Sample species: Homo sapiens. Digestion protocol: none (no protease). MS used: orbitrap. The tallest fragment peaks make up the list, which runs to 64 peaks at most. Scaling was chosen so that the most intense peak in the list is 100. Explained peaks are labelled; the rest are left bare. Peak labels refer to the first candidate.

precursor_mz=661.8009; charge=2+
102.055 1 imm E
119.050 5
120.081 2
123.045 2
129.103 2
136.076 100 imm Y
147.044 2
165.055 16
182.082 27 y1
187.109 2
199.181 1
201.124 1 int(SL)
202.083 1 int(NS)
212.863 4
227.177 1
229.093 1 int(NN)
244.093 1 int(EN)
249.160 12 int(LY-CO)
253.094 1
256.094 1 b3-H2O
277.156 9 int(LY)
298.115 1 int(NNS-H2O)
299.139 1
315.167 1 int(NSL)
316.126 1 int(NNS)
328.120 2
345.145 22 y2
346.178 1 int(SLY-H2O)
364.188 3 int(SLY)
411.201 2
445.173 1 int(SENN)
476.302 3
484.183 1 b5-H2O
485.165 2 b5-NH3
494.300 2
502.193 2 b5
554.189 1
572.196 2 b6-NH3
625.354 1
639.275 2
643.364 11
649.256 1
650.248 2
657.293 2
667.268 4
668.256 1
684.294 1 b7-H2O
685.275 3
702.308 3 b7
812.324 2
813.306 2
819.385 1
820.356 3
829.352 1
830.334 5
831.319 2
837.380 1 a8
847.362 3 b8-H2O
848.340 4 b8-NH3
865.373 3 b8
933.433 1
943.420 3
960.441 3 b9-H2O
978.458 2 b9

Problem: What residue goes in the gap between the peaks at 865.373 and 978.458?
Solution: The difference is 113.085, which corresponds to leucine or isoleucine (L/I), residue mass 113.084.

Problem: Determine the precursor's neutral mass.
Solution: The value is 1321.587 Da, the product of (m/z − 1.00728) and 2.

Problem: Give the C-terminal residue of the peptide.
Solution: Tyrosine, Y.

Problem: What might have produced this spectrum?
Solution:
1. GSENNSLYLYY [almost certain, 99%]

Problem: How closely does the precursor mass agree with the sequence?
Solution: The theoretical value, m/z 661.7986, yields a relative error of +3.5 ppm.

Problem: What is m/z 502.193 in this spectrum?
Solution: Peak at m/z 502.193, assigned b5: the first 5 residues (GSENN), charge 1+.